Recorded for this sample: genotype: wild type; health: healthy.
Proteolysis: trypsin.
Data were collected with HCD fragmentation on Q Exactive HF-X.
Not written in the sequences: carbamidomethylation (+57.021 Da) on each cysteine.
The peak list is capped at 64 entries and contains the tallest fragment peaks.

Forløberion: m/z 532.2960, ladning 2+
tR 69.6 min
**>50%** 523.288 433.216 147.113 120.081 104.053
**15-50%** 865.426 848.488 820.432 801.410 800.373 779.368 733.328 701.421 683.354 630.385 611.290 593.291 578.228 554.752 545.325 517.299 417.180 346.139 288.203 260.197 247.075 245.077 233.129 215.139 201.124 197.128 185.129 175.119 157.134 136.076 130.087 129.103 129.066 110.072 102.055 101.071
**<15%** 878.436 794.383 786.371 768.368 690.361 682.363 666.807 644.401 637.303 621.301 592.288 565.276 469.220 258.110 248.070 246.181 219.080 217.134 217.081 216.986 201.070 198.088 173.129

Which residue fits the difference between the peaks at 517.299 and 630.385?
The observed gap, 113.086, agrees with the residue mass of leucine or isoleucine (L/I), 113.084.

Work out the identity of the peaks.
a1 at 101.071, immonium E at 102.055, immonium F at 120.081, y1-H2O at 129.103, y1-NH3 at 130.087, y1 at 147.113, b2-H2O at 198.088, y2 at 260.197, b3-NH3 at 346.139, b4-NH3 at 417.180, y4 at 517.299, precursor-H2O++ at 523.288, y5 at 630.385, y6 at 701.421, y7 at 848.488

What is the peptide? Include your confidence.
QSFALEQLK
Reliability: confident

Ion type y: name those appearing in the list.
y1, y2, y4, y5, y6 and y7.

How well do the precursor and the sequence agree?
Referenced to the computed m/z of 532.2928, the error is +6.1 ppm.